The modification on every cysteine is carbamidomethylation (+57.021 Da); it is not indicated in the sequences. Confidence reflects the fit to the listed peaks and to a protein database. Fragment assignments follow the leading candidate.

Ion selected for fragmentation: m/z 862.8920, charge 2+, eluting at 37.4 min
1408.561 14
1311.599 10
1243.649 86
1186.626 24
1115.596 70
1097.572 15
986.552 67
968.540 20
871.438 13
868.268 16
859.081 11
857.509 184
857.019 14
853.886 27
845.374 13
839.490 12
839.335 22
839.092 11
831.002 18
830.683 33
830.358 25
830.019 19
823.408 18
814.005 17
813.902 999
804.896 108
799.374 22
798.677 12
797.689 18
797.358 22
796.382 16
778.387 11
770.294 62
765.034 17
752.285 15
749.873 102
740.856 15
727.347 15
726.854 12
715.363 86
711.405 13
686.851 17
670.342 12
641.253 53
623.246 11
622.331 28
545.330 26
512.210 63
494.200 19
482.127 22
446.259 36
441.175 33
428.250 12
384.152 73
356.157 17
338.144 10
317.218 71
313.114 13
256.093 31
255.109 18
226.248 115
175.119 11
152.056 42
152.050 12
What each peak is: y3 +GLK (317.218) | y4 +E (446.259) | y5 +V (545.330) | y8 +PSK (857.509) | y9 +E (986.552) | y10 +E (1115.596) | y11 +A (1186.626) | y12 +G (1243.649) | y12 2+ (622.331) | y13 2+ +E (686.851) | y14 2+ +G (715.363) | b5 (482.127) | b9 (868.268) | b14 (1408.561) | y4-H2O (428.250) | y8-H2O (839.490) | y9-H2O (968.540) | y15-H3PO4 2+ (749.873) | y16-H3PO4 2+ (778.387) | b4-H3PO4 (255.109) | b5-H3PO4 (384.152) | b6-H3PO4 (441.175) | b7-H3PO4 (512.210) | b8-H3PO4 (641.253) | b9-H3PO4 (770.294) | b16-H3PO4 2+ (740.856) | p-H3PO4 2+ (813.902) | p-H2O 2+ (853.886)
Candidate: AGS[Phospho]GEGAEEPSKVEGLK
Reliability: 99%
Chemical formula: C68H114N19O31P
Monoisotopic mass: 1723.7666 Da
Precursor error: +1.7 ppm
Bonds covered: 10 of 16
Residues the ladder does not order: A1-S3, P10-K12, G15-K17

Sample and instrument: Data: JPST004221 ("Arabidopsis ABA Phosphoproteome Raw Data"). Biological source: Arabidopsis thaliana. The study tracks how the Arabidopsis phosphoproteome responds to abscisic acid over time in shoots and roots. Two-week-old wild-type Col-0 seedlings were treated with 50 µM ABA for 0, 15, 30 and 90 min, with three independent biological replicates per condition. Protein cleavage by trypsin. Measured on Q Exactive (HCD).